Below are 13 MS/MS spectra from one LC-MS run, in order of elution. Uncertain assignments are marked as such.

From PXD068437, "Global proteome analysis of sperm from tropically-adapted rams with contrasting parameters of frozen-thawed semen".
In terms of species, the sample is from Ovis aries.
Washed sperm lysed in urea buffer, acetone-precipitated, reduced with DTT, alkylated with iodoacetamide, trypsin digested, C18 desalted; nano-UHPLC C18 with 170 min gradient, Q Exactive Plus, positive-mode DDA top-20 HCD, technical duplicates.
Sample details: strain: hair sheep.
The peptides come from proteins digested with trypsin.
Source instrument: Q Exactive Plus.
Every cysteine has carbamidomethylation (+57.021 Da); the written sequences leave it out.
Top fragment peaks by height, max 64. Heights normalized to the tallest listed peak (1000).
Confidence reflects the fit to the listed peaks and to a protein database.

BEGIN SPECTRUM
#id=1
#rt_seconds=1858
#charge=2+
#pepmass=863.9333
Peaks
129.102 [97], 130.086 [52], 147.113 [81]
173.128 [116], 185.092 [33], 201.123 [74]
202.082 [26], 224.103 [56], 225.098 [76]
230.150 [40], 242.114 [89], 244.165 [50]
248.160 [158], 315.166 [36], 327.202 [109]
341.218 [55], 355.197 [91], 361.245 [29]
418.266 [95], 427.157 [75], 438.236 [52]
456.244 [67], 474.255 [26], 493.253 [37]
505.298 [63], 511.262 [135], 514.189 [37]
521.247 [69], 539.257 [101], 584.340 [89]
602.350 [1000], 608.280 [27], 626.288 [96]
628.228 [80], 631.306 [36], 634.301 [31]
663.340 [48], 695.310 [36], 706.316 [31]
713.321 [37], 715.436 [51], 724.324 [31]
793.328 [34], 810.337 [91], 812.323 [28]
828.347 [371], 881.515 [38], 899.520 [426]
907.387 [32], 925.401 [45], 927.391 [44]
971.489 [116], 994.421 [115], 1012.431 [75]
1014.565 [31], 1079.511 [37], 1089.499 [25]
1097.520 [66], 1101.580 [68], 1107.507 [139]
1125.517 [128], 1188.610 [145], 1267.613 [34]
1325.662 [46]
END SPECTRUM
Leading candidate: no confident match

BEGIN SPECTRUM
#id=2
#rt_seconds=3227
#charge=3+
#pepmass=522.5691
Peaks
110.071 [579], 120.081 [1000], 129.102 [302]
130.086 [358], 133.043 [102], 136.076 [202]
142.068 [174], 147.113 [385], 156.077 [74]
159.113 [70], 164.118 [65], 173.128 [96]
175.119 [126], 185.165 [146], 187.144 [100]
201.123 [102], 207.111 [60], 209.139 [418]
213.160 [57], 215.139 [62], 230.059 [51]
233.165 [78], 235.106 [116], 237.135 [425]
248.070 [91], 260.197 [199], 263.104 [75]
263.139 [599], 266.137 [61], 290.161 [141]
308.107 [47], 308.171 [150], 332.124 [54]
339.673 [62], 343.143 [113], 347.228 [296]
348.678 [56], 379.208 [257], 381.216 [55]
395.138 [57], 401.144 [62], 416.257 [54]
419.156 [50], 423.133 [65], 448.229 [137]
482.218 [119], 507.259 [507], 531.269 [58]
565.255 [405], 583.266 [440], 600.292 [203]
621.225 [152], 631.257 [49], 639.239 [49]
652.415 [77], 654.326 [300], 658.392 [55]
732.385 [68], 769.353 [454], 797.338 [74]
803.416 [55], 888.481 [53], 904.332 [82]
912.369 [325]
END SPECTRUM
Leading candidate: no reliable match

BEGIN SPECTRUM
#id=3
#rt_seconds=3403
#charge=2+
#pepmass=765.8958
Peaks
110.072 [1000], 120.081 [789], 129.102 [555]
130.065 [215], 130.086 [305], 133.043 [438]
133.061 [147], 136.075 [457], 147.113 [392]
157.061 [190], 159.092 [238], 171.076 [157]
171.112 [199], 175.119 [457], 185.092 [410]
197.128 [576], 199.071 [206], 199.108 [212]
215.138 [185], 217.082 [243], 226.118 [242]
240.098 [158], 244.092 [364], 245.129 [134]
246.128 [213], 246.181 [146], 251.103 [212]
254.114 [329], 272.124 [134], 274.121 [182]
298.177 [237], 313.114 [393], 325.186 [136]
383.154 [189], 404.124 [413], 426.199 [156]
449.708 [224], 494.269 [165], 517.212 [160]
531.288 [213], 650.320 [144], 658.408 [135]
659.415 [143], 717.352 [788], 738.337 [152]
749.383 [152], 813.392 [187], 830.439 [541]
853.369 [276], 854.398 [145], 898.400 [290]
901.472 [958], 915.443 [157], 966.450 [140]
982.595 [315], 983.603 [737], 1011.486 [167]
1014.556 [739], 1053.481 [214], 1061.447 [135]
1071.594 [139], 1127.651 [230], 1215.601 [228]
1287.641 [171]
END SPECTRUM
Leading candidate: no peptide assigned

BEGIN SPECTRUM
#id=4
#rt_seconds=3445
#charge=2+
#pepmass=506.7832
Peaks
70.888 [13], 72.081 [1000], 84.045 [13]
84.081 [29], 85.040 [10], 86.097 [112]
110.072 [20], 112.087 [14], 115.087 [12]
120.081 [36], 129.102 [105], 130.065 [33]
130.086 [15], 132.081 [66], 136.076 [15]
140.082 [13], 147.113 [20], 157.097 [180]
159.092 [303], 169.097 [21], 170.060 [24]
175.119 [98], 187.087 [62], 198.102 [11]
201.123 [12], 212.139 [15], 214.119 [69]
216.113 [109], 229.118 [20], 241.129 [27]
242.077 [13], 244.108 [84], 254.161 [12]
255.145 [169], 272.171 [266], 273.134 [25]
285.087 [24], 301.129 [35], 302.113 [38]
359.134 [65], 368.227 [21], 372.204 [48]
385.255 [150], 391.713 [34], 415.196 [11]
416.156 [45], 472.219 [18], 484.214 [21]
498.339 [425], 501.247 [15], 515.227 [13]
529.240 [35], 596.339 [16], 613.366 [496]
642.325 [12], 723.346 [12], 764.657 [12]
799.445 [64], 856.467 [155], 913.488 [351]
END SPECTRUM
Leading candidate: unassigned

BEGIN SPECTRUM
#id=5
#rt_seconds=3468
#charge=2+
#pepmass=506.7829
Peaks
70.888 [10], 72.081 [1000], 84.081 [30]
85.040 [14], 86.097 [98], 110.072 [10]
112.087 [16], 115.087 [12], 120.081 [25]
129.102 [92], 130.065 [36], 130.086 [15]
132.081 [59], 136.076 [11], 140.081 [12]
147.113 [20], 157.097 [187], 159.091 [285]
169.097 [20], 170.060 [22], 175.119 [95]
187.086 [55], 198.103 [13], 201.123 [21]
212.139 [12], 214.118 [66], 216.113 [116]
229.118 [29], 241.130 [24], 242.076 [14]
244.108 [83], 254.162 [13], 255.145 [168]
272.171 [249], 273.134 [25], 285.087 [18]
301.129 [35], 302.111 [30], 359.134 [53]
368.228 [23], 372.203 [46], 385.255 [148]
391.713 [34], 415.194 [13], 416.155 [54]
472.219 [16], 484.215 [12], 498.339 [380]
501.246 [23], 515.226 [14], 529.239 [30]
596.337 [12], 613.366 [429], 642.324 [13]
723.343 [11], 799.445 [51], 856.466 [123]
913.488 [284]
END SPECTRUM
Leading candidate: no confident match

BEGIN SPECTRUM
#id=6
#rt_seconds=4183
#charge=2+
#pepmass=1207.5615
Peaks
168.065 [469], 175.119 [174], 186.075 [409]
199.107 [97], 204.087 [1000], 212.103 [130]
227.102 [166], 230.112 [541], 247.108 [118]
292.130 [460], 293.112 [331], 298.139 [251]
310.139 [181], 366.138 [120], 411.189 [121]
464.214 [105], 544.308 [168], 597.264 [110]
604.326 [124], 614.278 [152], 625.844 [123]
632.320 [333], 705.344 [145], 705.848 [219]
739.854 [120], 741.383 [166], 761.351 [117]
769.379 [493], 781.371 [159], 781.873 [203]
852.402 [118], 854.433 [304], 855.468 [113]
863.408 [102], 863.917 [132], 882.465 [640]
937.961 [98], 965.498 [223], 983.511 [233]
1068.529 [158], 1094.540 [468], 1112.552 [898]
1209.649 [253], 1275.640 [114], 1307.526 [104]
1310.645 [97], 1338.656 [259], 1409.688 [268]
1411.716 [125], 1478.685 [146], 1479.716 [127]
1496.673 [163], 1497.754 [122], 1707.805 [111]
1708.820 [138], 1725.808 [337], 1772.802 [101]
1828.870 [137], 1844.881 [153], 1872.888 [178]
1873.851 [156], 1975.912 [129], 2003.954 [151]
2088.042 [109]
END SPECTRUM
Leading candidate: no confident match

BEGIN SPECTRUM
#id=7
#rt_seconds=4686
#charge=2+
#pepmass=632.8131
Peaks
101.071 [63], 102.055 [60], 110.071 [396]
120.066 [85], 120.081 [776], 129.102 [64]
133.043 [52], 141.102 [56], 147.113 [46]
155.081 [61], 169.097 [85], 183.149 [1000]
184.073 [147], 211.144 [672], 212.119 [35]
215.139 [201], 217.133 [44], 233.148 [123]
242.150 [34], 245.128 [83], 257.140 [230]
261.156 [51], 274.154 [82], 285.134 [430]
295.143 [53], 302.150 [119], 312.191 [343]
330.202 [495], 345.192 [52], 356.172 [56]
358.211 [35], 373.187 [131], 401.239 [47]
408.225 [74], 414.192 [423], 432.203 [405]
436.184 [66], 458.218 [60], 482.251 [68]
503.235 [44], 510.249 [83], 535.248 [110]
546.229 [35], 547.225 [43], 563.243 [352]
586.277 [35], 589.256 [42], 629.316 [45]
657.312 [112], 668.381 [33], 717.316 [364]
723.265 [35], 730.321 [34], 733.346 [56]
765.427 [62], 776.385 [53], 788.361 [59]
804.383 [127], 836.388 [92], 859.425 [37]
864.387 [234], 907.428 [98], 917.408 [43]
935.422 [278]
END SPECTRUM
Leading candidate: none found

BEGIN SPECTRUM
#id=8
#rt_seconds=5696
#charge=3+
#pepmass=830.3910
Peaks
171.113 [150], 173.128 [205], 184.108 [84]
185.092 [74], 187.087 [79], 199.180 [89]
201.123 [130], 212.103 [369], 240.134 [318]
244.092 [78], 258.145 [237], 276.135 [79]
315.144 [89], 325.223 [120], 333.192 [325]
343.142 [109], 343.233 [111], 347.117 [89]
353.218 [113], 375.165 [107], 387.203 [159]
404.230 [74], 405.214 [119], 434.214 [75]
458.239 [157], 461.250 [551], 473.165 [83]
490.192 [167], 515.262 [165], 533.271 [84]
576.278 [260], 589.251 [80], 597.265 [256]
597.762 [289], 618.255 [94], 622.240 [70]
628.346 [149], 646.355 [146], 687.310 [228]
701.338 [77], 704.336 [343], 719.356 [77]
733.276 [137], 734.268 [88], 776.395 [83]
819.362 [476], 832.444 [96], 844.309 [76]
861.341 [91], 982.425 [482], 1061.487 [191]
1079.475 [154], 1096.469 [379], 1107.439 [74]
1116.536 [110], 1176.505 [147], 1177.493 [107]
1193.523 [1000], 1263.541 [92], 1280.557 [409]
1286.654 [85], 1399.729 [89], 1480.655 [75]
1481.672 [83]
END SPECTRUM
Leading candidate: no reliable match

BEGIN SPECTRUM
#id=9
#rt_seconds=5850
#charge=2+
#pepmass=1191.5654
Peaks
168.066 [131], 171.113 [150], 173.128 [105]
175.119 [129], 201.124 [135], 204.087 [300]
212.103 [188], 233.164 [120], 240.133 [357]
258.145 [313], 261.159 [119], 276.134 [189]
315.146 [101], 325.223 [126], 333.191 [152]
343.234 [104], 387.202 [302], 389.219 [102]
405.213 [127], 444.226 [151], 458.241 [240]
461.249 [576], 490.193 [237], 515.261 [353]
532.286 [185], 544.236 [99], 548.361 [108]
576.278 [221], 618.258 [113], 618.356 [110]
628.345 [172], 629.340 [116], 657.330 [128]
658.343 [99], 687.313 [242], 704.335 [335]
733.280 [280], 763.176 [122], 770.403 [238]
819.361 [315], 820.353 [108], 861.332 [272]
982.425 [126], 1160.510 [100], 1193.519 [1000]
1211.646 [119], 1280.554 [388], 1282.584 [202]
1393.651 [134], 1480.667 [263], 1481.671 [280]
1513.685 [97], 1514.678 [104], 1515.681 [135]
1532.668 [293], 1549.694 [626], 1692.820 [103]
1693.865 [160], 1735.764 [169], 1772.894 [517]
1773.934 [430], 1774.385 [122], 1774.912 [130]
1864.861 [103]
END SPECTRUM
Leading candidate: no confident match

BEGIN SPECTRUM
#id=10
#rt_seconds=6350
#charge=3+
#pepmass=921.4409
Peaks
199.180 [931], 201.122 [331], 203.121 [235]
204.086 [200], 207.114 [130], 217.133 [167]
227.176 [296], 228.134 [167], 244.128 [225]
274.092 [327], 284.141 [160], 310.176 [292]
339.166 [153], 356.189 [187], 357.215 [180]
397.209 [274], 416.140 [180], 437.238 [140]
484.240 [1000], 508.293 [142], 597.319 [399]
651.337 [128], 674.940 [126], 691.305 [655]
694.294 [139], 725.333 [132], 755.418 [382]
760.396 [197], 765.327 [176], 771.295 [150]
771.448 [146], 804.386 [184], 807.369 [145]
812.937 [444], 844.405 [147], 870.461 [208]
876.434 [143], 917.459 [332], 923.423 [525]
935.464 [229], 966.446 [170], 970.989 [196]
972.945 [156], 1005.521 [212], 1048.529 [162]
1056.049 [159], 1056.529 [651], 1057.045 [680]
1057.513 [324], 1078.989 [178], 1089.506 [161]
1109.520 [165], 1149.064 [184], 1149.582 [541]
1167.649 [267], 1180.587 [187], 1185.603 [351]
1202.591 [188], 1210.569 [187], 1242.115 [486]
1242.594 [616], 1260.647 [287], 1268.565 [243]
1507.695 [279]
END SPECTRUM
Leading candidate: unassigned

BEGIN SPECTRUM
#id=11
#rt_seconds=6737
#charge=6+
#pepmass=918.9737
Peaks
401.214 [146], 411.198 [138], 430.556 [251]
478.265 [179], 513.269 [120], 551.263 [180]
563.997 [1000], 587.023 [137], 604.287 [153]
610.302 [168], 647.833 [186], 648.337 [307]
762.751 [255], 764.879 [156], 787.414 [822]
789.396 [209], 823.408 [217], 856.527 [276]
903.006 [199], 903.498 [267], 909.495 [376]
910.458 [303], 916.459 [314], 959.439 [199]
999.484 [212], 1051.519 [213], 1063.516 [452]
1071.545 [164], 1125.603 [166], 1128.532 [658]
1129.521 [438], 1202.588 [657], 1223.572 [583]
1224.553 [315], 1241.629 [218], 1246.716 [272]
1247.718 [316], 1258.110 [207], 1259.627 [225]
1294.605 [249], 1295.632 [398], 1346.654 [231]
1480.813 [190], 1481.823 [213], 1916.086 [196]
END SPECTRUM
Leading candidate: unidentified

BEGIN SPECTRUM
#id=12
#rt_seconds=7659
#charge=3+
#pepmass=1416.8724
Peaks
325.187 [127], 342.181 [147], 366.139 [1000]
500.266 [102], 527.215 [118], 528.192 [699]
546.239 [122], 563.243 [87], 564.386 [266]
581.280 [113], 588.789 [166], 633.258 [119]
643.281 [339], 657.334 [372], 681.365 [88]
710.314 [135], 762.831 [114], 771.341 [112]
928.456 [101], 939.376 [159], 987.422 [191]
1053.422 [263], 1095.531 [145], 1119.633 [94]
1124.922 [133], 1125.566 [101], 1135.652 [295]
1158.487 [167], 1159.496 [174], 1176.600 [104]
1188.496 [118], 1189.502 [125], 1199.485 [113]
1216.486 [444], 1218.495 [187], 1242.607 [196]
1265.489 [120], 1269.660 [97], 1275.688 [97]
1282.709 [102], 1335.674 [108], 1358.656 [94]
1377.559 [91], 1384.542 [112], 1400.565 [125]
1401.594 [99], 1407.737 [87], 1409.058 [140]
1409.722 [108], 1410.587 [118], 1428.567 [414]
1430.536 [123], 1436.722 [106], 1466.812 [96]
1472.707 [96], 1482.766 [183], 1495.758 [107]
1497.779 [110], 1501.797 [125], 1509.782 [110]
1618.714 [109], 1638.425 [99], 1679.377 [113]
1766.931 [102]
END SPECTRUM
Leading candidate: no confident match

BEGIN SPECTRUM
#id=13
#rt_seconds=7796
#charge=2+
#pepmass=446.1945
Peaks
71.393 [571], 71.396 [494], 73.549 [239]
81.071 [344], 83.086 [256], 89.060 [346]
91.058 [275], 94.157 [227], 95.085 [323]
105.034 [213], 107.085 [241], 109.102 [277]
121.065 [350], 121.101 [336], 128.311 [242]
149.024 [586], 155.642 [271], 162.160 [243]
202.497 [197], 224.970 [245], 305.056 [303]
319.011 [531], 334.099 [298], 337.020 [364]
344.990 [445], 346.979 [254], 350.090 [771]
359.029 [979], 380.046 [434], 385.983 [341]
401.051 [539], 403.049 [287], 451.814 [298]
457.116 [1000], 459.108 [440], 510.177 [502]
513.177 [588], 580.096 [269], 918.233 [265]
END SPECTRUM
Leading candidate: no peptide assigned